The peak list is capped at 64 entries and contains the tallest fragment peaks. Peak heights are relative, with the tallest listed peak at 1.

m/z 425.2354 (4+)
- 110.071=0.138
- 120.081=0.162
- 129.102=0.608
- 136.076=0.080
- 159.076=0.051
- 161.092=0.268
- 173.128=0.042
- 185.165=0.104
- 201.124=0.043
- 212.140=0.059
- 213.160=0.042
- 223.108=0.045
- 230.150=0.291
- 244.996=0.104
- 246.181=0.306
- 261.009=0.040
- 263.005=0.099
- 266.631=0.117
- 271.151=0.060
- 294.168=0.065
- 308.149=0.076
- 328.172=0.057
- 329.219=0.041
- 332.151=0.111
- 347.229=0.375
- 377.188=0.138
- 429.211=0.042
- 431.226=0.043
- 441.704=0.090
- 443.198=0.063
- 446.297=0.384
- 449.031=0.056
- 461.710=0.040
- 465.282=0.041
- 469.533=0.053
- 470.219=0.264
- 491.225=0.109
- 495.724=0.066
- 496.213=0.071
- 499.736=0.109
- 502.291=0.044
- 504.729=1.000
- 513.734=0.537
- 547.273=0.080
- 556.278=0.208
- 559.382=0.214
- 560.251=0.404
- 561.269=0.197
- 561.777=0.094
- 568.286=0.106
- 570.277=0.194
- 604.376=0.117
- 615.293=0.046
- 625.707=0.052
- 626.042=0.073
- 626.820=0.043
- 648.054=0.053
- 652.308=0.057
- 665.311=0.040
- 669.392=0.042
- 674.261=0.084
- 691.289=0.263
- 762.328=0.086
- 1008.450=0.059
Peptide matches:
  HRHHGQEGSILVTKV	99%
Formula: C73H120N26O21; Explained intensity: 53%; Protein: Mannose-1-phosphate guanylyltransferase catalytic subunit beta (GMPPB, Q9Y5P6); Location: 124-138; Organism: Homo sapiens; Measured neutral mass: 1696.912 Da
Peak identities:
- 110.071=0.138 <imm. H>
- 120.081=0.162 <?>
- 129.102=0.608 <?>
- 136.076=0.080 <?>
- 159.076=0.051 <?>
- 161.092=0.268 <?>
- 173.128=0.042 <internal SI-CO>
- 185.165=0.104 <internal LV-CO>
- 201.124=0.043 <internal SI>
- 212.140=0.059 <internal TK-H2O>
- 213.160=0.042 <internal LV>
- 223.108=0.045 <?>
- 230.150=0.291 <internal TK>
- 244.996=0.104 <?>
- 246.181=0.306 <y2>
- 261.009=0.040 <?>
- 263.005=0.099 <?>
- 266.631=0.117 <?>
- 271.151=0.060 <?>
- 294.168=0.065 <b2>
- 308.149=0.076 <?>
- 328.172=0.057 <?>
- 329.219=0.041 <y3-H2O>
- 332.151=0.111 <?>
- 347.229=0.375 <y3>
- 377.188=0.138 <b6^2>
- 429.211=0.042 <?>
- 431.226=0.043 <b3>
- 441.704=0.090 <b7^2>
- 443.198=0.063 <?>
- 446.297=0.384 <y4>
- 449.031=0.056 <?>
- 461.710=0.040 <b8-NH3^2>
- 465.282=0.041 <?>
- 469.533=0.053 <?>
- 470.219=0.264 <b8^2>
- 491.225=0.109 <?>
- 495.724=0.066 <?>
- 496.213=0.071 <?>
- 499.736=0.109 <?>
- 502.291=0.044 <?>
- 504.729=1.000 <b9-H2O^2>
- 513.734=0.537 <b9^2>
- 547.273=0.080 <?>
- 556.278=0.208 <?>
- 559.382=0.214 <y5>
- 560.251=0.404 <?>
- 561.269=0.197 <b10-H2O^2>
- 561.777=0.094 <?>
- 568.286=0.106 <b4>
- 570.277=0.194 <b10^2>
- 604.376=0.117 <?>
- 615.293=0.046 <?>
- 625.707=0.052 <?>
- 626.042=0.073 <?>
- 626.820=0.043 <b11^2>
- 648.054=0.053 <?>
- 652.308=0.057 <?>
- 665.311=0.040 <?>
- 669.392=0.042 <?>
- 674.261=0.084 <?>
- 691.289=0.263 <?>
- 762.328=0.086 <?>
- 1008.450=0.059 <b9-H2O>

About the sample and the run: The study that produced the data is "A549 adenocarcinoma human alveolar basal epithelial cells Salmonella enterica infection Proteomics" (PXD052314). Species listed for the study: Escherichia coli and Homo sapiens. Experimental condition: strain: A549; material: cells. Was there a digestion step? No, the peptides were measured without protease treatment. Instrument and fragmentation method: Orbitrap Exploris 480, HCD.